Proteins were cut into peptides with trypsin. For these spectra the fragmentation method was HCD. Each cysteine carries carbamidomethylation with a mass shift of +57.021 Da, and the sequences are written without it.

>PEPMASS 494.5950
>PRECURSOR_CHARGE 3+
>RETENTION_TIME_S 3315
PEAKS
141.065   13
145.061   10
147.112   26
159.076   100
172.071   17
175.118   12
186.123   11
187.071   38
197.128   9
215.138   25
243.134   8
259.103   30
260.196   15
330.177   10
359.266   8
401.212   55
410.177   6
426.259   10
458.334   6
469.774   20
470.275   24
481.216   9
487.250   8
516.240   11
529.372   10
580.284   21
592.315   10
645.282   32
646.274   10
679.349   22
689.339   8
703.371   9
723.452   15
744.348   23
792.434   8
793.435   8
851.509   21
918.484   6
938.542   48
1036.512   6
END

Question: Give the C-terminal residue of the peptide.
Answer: Lysine (K)

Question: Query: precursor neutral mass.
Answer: 1480.763 Da; that is (m/z − 1.00728) times 3.

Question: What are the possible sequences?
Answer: DASGNVSGAGHAVVIK - very high

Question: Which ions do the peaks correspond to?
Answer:
147.112,y1
260.196,y2
359.266,y3
458.334,y4
529.372,y5
723.452,y7
851.509,y9
426.259,y9++
938.542,y10
469.774,y10++
187.071,b2
159.076,a2
145.061,SG internal
172.071,GN internal
259.103,SGN internal
470.275,y10++ M+1
Probably mixed in: ELVEDPER, 2+, precursor 493.74. Ions: y1 175.118, b2 243.134, y3 401.212, y4 516.240, y5 645.282, y6 744.348